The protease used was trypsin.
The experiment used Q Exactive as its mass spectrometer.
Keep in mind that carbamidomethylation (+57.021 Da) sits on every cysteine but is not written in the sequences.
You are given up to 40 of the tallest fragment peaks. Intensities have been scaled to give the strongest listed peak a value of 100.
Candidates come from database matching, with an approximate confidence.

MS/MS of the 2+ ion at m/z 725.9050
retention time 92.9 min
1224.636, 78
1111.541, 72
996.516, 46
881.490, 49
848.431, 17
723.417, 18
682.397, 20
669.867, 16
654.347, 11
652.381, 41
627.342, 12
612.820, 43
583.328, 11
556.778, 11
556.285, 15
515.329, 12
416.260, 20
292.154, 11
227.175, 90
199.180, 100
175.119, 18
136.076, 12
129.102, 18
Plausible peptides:
  ILLDDGTAHVLQR (99%)
Explained intensity: 83%; Bonds covered: 10 of 12; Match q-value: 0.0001; Neutral mass: 1449.795 Da
Annotation:
1224.636, 78 y11
1111.541, 72 y10
996.516, 46 y9
881.490, 49 y8
848.431, 17 ?
723.417, 18 y6
682.397, 20 ?
669.867, 16 ?
654.347, 11 ?
652.381, 41 y5
627.342, 12 b6
612.820, 43 y11++
583.328, 11 ?
556.778, 11 ?
556.285, 15 y10++
515.329, 12 y4
416.260, 20 y3
292.154, 11 ?
227.175, 90 b2
199.180, 100 a2
175.119, 18 y1
136.076, 12 ?
129.102, 18 ?